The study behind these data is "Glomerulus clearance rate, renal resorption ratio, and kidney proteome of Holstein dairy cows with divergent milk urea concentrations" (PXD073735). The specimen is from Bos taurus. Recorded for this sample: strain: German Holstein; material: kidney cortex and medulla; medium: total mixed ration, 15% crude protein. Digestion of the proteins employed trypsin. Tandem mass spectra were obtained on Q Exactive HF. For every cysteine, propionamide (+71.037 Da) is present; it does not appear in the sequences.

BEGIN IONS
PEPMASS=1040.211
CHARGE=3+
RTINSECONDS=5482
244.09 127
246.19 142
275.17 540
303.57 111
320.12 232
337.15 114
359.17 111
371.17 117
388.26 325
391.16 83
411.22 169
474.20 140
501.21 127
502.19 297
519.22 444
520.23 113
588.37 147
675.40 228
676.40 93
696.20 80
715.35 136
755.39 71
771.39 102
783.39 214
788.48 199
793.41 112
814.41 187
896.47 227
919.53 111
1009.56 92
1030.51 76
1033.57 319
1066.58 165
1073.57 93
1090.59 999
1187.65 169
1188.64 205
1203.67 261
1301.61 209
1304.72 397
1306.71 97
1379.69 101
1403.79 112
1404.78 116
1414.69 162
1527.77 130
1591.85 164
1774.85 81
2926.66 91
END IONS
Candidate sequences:
- GFDQAPVVDESGVILGMVTLGNMLSSLLAGK - 0.98
Molecular formula: C137H228N34O44S2
Theoretical neutral mass: 3117.6090 Da
Matched intensity: 70%
Source protein: Cystathionine beta-synthase (CBS, A0A3Q1LSY7)
Position in protein: 469-499
Organism: Bos taurus
Neutral mass: 3117.611 Da
Stretches of unproven order: G1-D3, Q4-A5, P6-V7, D9-V13, G16-M17, S26-L27, A29-K31
Fragment matches:
244.09,int DQ
275.17,y3
320.12,b3
359.17,int NML
388.26,y4
391.16,int FDQ
411.22,int PVVD
501.21,b5-H2O
502.19,b5-NH3
519.22,b5
588.37,y6
675.40,y7
715.35,b7
788.48,y8
814.41,b8
919.53,y9
1033.57,y10
1073.57,y11-NH3
1090.59,y11
1203.67,y12
1301.61,b13
1304.72,y13
1403.79,y14
1404.78,y14 isotope
1414.69,b14
1527.77,b15
1591.85,y16